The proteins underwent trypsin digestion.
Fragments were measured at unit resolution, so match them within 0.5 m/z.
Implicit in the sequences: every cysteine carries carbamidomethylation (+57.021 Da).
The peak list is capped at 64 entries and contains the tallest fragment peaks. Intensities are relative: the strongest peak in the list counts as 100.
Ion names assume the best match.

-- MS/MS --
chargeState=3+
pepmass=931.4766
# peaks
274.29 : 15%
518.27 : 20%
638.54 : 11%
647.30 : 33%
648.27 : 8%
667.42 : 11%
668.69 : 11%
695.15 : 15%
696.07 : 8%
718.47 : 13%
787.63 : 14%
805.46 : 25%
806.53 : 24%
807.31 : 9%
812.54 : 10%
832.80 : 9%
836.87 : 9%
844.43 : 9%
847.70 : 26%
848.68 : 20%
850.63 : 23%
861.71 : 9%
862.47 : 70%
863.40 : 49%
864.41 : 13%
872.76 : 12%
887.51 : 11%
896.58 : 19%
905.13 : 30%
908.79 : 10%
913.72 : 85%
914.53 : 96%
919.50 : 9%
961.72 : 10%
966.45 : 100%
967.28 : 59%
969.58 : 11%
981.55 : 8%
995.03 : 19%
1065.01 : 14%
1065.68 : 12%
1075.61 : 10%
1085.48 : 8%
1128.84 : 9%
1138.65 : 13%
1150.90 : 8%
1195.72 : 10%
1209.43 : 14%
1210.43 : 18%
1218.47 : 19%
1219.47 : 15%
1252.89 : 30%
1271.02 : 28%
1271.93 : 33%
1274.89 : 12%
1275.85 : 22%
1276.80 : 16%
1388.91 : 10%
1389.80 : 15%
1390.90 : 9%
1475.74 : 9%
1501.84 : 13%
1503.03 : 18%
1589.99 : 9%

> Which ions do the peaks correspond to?
518.27 (y4), 647.30 (y5), 718.47 (y6), 805.46 (y7), 862.47 (y8), 961.72 (y9), 1075.61 (y10), 1218.47 (y22 2+), 667.42 (b6), 981.55 (b9), 1128.84 (b10), 1275.85 (b11), 1388.91 (b12), 695.15 (b12 2+), 1501.84 (b13), 966.45 (b17 2+), 1195.72 (b22 2+), 844.43 (y8-H2O), 850.63 (b15-H2O 2+), 648.27 (y5 isotope), 863.40 (y8 isotope), 1276.80 (b11 isotope)

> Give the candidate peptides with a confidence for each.
LLMPLVNEAFFLLSENVGSAEDIDR - 99%

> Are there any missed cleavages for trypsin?
None were missed.

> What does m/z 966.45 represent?
That's b17 2+ at m/z 966.45, in other words the first 17 residues (LLMPLVNEAFFLLSENV), charge 2+.

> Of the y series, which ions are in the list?
y4, y5, y6, y7, y8, y9, y10 and y22.

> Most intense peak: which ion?
The signal at m/z 966.45 corresponds to b17 2+, namely the first 17 residues (LLMPLVNEAFFLLSENV), charge 2+.